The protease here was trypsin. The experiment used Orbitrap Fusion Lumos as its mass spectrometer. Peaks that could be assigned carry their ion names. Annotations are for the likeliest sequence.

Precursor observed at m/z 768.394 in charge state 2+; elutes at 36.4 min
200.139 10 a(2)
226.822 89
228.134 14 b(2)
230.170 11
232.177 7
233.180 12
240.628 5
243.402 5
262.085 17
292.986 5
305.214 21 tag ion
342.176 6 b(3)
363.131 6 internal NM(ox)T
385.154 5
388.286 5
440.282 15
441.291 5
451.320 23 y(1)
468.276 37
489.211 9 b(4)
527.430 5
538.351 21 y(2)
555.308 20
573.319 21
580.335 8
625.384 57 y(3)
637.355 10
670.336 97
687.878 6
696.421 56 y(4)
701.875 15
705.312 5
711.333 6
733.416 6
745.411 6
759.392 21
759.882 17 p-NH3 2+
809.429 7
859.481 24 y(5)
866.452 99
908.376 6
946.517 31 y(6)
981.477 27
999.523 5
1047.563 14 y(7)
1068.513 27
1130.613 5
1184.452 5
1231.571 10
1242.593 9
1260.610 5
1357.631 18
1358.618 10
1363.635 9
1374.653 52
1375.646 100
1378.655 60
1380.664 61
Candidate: NINM(ox)TSYASSK(tmtpro) (90%)
Elemental formula: C58[13C]7H107N15[15N]2O23S
Monoisotopic mass: 1534.7622 Da
Matched intensity: 24%
Bond coverage: 9 of 10
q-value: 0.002
Order taken from the database: N1-I2